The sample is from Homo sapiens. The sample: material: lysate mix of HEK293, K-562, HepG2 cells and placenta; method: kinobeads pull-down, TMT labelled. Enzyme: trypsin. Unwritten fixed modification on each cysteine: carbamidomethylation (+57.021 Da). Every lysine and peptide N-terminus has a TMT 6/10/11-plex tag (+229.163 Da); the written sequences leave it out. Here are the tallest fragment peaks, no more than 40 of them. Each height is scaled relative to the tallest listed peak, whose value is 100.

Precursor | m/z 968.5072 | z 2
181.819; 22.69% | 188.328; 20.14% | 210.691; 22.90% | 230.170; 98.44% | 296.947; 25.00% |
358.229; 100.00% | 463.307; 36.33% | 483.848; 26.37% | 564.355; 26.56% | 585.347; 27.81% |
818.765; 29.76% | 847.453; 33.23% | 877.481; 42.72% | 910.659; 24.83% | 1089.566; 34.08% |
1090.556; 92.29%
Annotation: 463.307 [y2 +SK], 564.355 [y3 +T], 877.481 [y6 +SPE], 1089.566 [y8 +PD], 358.229 [b1 +Q], 847.453 [b5], 230.170 [intact tag]
Sequences that fit:
1. QVQFDPDSPETSK | 0.99
PTMs: only the fixed ones | Chemical formula: C79[13C]8H136N18[15N]2O29 | Error: +0.4 ppm | Matched intensity: 56% | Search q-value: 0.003 | Precursor neutral mass: 1935.000 Da | Residues the ladder does not order: V2-D5, P6-D7, S8-E10, S12-K13